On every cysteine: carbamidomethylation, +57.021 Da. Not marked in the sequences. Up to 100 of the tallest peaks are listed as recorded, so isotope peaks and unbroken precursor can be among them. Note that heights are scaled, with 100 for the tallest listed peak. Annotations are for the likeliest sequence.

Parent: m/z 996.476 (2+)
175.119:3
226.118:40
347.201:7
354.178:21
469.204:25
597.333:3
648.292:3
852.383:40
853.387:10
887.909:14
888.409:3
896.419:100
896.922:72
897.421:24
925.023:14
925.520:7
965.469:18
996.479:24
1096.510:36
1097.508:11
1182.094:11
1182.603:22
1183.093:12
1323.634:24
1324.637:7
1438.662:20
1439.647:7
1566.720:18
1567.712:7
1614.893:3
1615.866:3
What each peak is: y1+ +R at 175.119 | y3+ +AT at 347.201 | y6+ +ADD at 648.292 | y8+ +GF at 852.383 | y9+ +L at 965.469 | y10+ +M at 1096.510 | y13+ +GAV at 1323.634 | y14+ +D at 1438.662 | y15+ +Q at 1566.720 | y17++ +PQ at 896.419 | y17-NH3++ at 887.909 | parent++ at 996.479 | int. PQ at 226.118 | int. PQQ at 354.178 | int. PQQD at 469.204 | y8+ isotope at 853.387 | y17-NH3++ isotope at 888.409 | y17++ isotope at 896.922 | y17++ 2nd isotope at 897.421 | y10+ isotope at 1097.508 | y13+ isotope at 1324.637 | y15+ isotope at 1567.712
Assignment: SLPQQDGAVMLGFADDATR
Estimated probability: 0.80
Other possibilities: SLPQQDGGIMLGFADDATR, 0.10
The fragments do not clearly separate these candidates.

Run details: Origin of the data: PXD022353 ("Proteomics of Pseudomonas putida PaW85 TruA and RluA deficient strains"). The analysed material came from Pseudomonas putida KT2440. Sample details: strain: PaW85 (KT2440 isogenic); material: whole cells; genotype: rluA deletion; medium: M9 glucose + casamino acids; time: mid-log phase. The digesting enzyme was trypsin. Acquired on LTQ Orbitrap XL.